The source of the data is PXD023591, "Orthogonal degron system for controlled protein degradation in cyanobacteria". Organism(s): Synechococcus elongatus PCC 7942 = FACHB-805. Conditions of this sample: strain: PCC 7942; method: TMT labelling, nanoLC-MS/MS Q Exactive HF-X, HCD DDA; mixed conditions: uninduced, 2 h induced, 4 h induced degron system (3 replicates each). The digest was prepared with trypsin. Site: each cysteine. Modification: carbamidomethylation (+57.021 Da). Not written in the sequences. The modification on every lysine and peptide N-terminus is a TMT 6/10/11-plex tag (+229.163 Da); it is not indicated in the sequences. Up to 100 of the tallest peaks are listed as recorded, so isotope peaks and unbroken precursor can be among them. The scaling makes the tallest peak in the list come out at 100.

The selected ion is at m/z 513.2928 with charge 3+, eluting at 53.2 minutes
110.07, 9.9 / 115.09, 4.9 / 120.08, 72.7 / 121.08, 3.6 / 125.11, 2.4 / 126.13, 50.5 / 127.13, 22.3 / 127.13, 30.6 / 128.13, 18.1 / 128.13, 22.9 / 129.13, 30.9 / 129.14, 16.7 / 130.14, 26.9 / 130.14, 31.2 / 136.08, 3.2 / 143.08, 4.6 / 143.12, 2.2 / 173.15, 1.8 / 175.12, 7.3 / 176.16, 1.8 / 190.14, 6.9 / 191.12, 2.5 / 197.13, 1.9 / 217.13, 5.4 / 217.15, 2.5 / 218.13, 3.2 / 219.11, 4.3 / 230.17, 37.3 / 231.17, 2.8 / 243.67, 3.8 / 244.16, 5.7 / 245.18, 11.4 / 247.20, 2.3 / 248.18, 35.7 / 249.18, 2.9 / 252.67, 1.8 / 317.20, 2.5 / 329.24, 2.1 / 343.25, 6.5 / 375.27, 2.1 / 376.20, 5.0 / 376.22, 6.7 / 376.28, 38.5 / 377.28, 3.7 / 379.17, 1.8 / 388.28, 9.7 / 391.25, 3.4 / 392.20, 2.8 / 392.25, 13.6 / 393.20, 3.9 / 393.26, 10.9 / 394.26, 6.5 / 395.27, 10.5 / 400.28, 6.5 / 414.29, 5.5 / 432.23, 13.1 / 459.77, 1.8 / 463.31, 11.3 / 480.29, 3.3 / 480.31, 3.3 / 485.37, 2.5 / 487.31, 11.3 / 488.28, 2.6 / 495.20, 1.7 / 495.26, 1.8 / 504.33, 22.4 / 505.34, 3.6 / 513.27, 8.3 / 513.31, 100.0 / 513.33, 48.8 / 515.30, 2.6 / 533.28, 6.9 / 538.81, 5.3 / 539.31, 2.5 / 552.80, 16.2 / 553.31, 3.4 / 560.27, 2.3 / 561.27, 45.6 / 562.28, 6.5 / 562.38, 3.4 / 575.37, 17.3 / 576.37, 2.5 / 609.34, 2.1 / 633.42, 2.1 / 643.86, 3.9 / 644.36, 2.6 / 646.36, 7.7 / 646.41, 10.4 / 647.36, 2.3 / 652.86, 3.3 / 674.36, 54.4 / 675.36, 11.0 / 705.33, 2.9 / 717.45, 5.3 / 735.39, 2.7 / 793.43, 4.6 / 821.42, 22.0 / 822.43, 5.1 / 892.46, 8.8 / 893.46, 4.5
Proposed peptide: SDEIFAAAQK
Confidence in the match: 99%
Mods: only the fixed ones
Calculated mass: 1536.8554 Da
Mass error: +0.8 ppm
Share of listed intensity explained: 61%
Measured neutral mass: 1536.857 Da
Stretches of unproven order: none
What each peak is: internal AA-CO = 115.09, Imm-F = 120.08, Imm-F M+1 = 121.08, reporter ion = 126.13, reporter ion = 127.13, reporter ion = 127.13, reporter ion = 128.13, reporter ion = 128.13, reporter ion = 129.13, reporter ion = 129.14, reporter ion = 130.14, reporter ion = 130.14, internal AA = 143.08, internal FA-CO = 191.12, internal FA = 219.11, whole tag = 230.17, whole tag M+1 = 231.17, y2-NH3++ = 244.16, y2++ = 252.67, b1 = 317.20, y1 = 376.28, y1 M+1 = 377.28, b2 = 432.23, y2-NH3 = 487.31, y2 = 504.33, y2 M+1 = 505.34, a3 = 533.28, b3 = 561.27, b3 M+1 = 562.28, y3 = 575.37, y3 M+1 = 576.37, a4 = 646.36, y4 = 646.41, a4 M+1 = 647.36, b4 = 674.36, b4 M+1 = 675.36, y5 = 717.45, a5 = 793.43, b5 = 821.42, b5 M+1 = 822.43, b6 = 892.46, b6 M+1 = 893.46